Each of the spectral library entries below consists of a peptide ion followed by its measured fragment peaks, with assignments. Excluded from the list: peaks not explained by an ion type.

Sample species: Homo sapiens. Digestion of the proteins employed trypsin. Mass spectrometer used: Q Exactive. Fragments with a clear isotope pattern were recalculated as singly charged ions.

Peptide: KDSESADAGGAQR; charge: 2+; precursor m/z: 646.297
101.11/5 a1+
175.12/9 y1+
217.08/1 internal SE
226.12/11 b2-H2O+
227.10/4 b2-NH3+
244.13/15 b2+
303.17/2 y2+
331.16/2 b3+
431.23/2 y4+
460.20/4 b4+
488.26/11 y5+
529.22/1 b5-H2O+
547.23/1 b5+
559.29/45 y6+
618.27/1 b6+
674.32/17 y7+
733.30/6 b7+
745.36/12 y8+
814.38/1 y9-H2O+
832.39/41 y9+
961.43/12 y10+
1030.46/6 y11-H2O+
1048.46/47 y11+
1163.49/50 y12+
1291.58/100 p+
Match probability: 99%

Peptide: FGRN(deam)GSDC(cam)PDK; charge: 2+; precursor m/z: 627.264
120.08/5 immonium F
129.10/26 y1-H2O+
130.09/18 y1-NH3+
147.11/28 y1+
262.14/7 y2+
359.19/27 y3+
476.22/25 b4+
519.22/6 y4+
735.30/55 b7+
778.31/10 y7+
895.34/20 b8+
1253.52/100 p+
Match probability: 98%